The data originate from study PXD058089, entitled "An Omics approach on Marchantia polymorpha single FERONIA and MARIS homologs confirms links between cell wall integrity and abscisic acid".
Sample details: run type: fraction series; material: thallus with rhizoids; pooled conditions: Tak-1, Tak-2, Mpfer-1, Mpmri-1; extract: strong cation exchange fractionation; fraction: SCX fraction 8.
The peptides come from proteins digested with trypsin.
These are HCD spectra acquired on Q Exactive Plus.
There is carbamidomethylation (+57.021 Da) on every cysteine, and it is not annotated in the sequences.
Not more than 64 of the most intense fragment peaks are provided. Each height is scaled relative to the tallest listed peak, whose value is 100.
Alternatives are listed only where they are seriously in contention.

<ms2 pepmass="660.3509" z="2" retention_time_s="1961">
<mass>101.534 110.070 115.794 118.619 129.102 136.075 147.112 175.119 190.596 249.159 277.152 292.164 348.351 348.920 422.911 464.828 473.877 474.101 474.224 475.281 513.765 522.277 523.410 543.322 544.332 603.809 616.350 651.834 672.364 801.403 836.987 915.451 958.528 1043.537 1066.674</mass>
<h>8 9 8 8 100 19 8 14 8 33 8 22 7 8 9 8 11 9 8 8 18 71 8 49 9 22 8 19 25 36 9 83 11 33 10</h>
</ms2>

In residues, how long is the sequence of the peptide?
Number of residues: 11.

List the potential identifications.
1. LYKNEEPLSAR	99%

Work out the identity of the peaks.
175.119 [y1+], 543.322 [y5+], 672.364 [y6+], 801.403 [y7+], 915.451 [y8+], 1043.537 [y9+], 522.277 [y9++], 603.809 [y10++], 277.152 [b2+], 513.765 [y9-NH3++], 249.159 [a2+], 651.834 [p-NH3++], 292.164 [internal YK], 136.075 [Y immonium]

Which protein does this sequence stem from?
valine--tRNA ligase (AXG93_723s1110, A0A176VBH3), residues 787 to 797.

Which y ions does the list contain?
y1, y5, y6, y7, y8, y9 and y10.

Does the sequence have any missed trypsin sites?
1: after K3.

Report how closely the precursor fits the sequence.
m/z (calc) = 660.3513; error = -0.7 ppm.